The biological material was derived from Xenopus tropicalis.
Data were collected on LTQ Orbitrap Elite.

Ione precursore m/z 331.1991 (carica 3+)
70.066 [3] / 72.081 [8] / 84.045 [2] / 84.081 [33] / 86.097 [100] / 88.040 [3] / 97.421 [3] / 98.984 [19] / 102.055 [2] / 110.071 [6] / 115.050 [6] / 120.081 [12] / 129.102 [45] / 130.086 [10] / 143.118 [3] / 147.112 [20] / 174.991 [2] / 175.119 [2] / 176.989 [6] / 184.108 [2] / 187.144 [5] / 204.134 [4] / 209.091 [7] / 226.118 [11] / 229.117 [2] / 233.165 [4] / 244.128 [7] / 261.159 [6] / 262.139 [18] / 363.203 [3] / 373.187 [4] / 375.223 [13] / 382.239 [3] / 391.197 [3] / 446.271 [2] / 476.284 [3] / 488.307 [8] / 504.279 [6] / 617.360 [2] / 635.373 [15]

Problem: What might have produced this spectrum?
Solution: KDFLLVQ[Deamidated]K (99%)

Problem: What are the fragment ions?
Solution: immonium V 72.081 | immonium K-NH3 84.081 | immonium L/I 86.097 | immonium D 88.040 | immonium F 120.081 | y1-H2O 129.102 | y1-NH3 130.086 | y1 147.112 | b2-H2O 226.118 | internal VQ[Deamidated] 229.117 | internal FL-CO 233.165 | b2 244.128 | internal FL 261.159 | a3 363.203 | b3-H2O 373.187 | y3 375.223 | b3 391.197 | a4 476.284 | y4 488.307 | b4 504.279 | b5 617.360

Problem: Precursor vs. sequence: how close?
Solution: Theoretical m/z = 331.1989, thus error = +0.5 ppm.

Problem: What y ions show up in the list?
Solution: y1, y3 and y4.

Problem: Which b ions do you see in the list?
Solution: b2, b3, b4 and b5.

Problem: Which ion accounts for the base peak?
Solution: Peak at m/z 86.097, assigned immonium L/I: the immonium ion of leucine or isoleucine.